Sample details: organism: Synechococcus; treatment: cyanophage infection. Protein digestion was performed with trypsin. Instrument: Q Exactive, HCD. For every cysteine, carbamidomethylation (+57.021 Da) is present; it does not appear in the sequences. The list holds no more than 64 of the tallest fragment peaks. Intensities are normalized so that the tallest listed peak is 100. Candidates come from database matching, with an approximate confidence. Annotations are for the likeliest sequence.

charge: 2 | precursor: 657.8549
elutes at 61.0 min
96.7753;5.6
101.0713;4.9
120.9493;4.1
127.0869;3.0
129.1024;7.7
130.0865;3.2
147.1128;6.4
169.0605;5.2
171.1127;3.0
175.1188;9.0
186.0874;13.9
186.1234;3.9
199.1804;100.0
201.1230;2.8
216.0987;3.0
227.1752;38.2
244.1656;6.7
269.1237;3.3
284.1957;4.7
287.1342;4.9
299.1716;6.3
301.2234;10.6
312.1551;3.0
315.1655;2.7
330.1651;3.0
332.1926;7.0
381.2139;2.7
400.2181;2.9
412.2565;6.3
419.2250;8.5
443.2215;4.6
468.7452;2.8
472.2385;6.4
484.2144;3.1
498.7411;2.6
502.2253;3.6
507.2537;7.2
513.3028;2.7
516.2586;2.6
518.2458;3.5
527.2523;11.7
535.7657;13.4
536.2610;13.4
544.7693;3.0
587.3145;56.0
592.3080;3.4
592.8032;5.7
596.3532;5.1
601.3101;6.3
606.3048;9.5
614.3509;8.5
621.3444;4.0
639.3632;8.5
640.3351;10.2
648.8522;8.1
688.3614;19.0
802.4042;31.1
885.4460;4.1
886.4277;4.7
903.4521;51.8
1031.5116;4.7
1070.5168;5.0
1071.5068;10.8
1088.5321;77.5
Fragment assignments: 147.1128 (y(1)); 332.1926 (y(4)); 419.2250 (y(5)); 587.3145 (y(7)); 688.3614 (y(8)); 802.4042 (y(9)); 903.4521 (y(10)); 1031.5116 (y(11)); 516.2586 (y(11)^2+); 1088.5321 (y(12)); 544.7693 (y(12)^2+); 601.3101 (y(13)^2+); 227.1752 (b(2)); 284.1957 (b(3)); 412.2565 (b(4)); 513.3028 (b(5)); 129.1024 (y(1)-H2O); 130.0865 (y(1)-NH3); 201.1230 (y(2)-NH3); 315.1655 (y(4)-NH3); 885.4460 (y(10)-H2O); 886.4277 (y(10)-NH3); 443.2215 (y(10)-H2O^2+); 507.2537 (y(11)-H2O^2+); 1070.5168 (y(12)-H2O); 1071.5068 (y(12)-NH3); 535.7657 (y(12)-H2O^2+); 536.2610 (y(12)-NH3^2+); 592.3080 (y(13)-H2O^2+); 592.8032 (y(13)-NH3^2+); 199.1804 (a(2)); 648.8522 (precursor-H2O^2+); 171.1127 (internal-IG); 186.0874 (internal-GQ); 216.0987 (internal-TN); 269.1237 (internal-GQT-H2O); 287.1342 (internal-GQT); 299.1716 (internal-IGQ); 400.2181 (internal-IGQT); 101.0713 (imm Q)
Candidates, best first:
#1 LIGQTNTPASGGAK [very strong]
Mods: none
Theoretical neutral mass: 1313.6939 Da
Precursor mass error: +1.0 ppm
Explained intensity: 81%
Bond coverage: 10 of 13
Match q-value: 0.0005
Termini: one end was not made by the enzyme
Order not shown by the fragments: P8-A9, G11-A13